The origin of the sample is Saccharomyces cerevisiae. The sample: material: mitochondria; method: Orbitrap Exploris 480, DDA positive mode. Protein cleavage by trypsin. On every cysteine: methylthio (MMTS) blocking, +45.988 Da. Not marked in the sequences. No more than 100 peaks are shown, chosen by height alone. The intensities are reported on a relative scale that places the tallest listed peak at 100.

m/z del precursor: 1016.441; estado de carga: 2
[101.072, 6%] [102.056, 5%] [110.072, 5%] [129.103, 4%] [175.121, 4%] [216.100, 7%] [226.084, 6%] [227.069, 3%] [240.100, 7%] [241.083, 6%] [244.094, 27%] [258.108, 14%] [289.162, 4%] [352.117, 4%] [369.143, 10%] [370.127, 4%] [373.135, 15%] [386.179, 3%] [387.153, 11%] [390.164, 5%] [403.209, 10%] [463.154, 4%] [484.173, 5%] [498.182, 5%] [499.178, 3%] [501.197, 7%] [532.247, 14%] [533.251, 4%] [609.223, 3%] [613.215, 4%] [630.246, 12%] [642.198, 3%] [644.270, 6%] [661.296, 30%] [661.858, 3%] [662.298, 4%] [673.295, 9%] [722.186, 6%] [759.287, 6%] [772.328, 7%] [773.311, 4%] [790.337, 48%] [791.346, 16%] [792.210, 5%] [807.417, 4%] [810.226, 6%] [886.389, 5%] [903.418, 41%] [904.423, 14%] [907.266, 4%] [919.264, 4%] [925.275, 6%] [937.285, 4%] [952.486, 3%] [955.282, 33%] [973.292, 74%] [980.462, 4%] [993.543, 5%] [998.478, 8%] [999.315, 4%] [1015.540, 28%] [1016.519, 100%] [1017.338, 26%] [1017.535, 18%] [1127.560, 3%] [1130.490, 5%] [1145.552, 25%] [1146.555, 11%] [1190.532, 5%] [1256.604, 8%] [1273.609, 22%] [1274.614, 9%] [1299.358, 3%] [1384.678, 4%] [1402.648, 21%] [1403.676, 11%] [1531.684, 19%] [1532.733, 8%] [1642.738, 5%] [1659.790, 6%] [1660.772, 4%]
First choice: NEEQEEQELLEEENNR
Conf.: almost certain
Other possibilities: none
Chemical formula: C80H126N24O38 | Theoretical neutral mass: 2030.8665 Da | Share of listed intensity explained: 53% | Cleavages seen: 13 of 15 | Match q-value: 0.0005 | Protein match: Uncharacterized transporter YBR287W (YBR287W, P38355) | Residues: 209-224 | Species: Saccharomyces cerevisiae | Neutral mass: 2030.867 Da | Residues the ladder does not order: N1-E2, E8-L9
Assigned peaks: 101.072 Imm-Q, 102.056 Imm-E, 175.121 y1, 216.100 a2, 226.084 b2-H2O, 227.069 b2-NH3, 240.100 internal EQ-H2O, 244.094 b2, 258.108 internal EQ, 289.162 y2, 369.143 internal EEQ-H2O, 373.135 b3, 386.179 y3-NH3, 387.153 internal EEQ, 403.209 y3, 484.173 b4-NH3, 501.197 b4, 532.247 y4, 533.251 y4 isotope, 613.215 b5-NH3, 630.246 b5, 644.270 y5-NH3, 661.296 y5, 662.298 y5 isotope, 759.287 b6, 772.328 y6-H2O, 773.311 y6-NH3, 790.337 y6, 791.346 y6 isotope, 886.389 y7-NH3, 903.418 y7, 904.423 y7 isotope, 998.478 y8-H2O, 1127.560 y9-H2O, 1145.552 y9, 1146.555 y9 isotope, 1256.604 y10-NH3, 1273.609 y10, 1274.614 y10 isotope, 1402.648 y11, 1531.684 y12, 1642.738 y13-NH3